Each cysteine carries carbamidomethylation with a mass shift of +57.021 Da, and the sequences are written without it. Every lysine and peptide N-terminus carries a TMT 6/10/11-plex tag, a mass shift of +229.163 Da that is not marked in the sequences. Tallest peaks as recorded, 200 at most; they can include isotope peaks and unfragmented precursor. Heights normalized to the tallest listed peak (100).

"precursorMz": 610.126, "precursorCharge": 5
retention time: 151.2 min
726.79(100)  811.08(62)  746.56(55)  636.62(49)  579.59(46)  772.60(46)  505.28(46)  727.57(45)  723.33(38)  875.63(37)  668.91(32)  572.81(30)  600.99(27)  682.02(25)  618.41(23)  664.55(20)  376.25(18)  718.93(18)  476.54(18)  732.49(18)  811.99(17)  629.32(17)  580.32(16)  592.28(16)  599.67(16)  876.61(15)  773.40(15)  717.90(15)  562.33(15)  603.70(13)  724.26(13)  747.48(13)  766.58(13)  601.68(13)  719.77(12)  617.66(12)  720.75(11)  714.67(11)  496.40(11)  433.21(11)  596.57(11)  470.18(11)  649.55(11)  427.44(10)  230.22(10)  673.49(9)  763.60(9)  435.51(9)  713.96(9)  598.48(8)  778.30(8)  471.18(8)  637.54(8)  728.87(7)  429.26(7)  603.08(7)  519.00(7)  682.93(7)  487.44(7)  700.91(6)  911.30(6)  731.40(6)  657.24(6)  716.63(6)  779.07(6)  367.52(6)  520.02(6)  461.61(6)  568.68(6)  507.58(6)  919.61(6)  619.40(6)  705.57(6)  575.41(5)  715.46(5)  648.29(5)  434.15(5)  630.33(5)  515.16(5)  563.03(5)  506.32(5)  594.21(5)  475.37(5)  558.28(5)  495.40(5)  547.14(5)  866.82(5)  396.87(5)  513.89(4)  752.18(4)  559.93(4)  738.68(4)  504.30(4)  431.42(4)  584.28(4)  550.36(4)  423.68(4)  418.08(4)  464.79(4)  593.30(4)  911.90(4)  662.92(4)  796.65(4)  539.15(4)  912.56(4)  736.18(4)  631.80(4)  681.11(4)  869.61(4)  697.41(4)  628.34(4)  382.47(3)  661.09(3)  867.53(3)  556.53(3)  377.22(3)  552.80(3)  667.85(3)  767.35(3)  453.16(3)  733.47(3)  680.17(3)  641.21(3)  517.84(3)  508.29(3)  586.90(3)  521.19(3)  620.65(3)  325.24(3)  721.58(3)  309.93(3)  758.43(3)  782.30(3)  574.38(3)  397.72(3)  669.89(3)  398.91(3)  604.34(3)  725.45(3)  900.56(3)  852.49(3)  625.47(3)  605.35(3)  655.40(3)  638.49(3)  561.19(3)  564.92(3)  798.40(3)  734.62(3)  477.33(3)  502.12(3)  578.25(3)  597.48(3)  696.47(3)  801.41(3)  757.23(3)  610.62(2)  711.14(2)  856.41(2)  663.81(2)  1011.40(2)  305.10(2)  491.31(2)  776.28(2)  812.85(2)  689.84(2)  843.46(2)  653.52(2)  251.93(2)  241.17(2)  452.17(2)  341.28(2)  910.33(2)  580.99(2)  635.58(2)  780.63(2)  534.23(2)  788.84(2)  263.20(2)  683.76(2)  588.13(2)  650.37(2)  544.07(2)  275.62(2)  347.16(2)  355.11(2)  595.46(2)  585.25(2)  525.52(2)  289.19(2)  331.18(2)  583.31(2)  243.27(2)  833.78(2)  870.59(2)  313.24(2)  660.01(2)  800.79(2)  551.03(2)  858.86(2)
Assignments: 376.25 y1 +K, 505.28 y2 +E, 618.41 y3 +L, 732.49 y4 +N, 435.51 y5^2+ +H, 649.55 y7^2+ +AK, 713.96 y8^2+ +E, 778.30 y9^2+ +E, 496.40 b6^2+, 617.66 b8^2+ +LE, 682.02 b9^2+ +E, 746.56 b10^2+ +E, 811.08 b11^2+ +E, 875.63 b12^2+ +E, 726.79 b14^3+ +AK, 772.60 b15^3+ +H, 377.22 y1 13C, 506.32 y2 13C, 619.40 y3 13C, 733.47 y4 13C
Putative IDs:
#1 NSFREQLEEEEEAKHNLEK [firm]
Calculated mass: 3045.5976 Da
Explained intensity: 30%
Backbone bonds with an ion: 11 of 18
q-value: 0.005
Source protein: Myosin-9 (MYH9, P35579)
Residues: 1339-1357
Protein's organism: Homo sapiens
Observed mass: 3045.594 Da
Residues whose order the peaks leave open: N1-Q6, L7-E8, A13-K14

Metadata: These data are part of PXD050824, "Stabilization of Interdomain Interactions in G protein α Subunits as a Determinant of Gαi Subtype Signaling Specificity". Taxon: Homo sapiens. enzyme=trypsin. Instrument: Orbitrap Fusion; fragmentation: CID. Fragment tolerance: 0.5 m/z.